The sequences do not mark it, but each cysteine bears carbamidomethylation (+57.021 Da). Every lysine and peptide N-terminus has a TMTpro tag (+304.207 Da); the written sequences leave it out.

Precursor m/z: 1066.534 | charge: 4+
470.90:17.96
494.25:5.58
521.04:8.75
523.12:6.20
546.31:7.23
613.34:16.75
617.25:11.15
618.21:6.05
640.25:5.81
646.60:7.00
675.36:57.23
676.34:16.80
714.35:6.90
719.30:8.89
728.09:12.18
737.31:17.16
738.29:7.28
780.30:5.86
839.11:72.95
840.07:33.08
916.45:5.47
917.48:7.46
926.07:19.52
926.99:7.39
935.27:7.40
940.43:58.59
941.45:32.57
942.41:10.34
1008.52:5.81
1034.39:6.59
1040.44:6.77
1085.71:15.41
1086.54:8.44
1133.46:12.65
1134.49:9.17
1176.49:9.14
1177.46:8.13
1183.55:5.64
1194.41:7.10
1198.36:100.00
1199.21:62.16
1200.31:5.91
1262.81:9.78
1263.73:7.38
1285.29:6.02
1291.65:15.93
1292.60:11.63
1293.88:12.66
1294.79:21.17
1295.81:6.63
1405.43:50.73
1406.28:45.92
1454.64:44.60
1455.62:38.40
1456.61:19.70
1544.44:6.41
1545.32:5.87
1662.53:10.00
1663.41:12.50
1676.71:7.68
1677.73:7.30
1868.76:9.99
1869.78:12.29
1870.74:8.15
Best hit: GLAEPGSFLDYPSTEPQPGPELPPGDGALEPETPMLPR, probability 90%
Mods: only the fixed ones
Molecular formula: C185[13C]7H293N43[15N]2O62S
Theoretical neutral mass: 4262.1054 Da
Explained intensity: 59%
Bond coverage: 14 of 37
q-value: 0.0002
Source protein: Reticulon-1 (RTN1, Q16799)
Position in protein: 515-552
Taxon: Homo sapiens
Residues whose order the peaks leave open: G1-A3, P5-S7, F8-L9, P12-T14, P16-Q17, P18-G19, P20-L22, P23-E30, P31-E32, P34-R38
What each peak is:
1198.36	y23++
839.11	y16++
940.43	y8
675.36	b4
1405.43	y27++
1454.64	b11
1455.62	b11 M+1
941.45	y8 M+1
470.90	y8++
676.34	b4 M+1
613.34	y5
1291.65	b10
1085.71	y21++
1869.78	b15 M+1
728.09	b11++
1662.53	b30++
1868.76	b15
1262.81	y24++
1176.49	b9
1177.46	b9 M+1
1676.71	y16
1677.73	y16 M+1
546.31	b3
714.35	y6
1544.44	y29++
1285.29	b22-H2O++
1008.52	y19++
916.45	b7

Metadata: Biological source: Homo sapiens. The sample: material: retina (macular punch inferior to fovea); mixed in multiplex: post-mortem interval 12 h and 18 h, 7 donors; fraction: high pH fraction 21% acetonitrile. Protein digestion was performed with trypsin. Fragmentation was carried out by CID, with Orbitrap Eclipse as the instrument. Expect fragment mass errors of up to 0.5 m/z.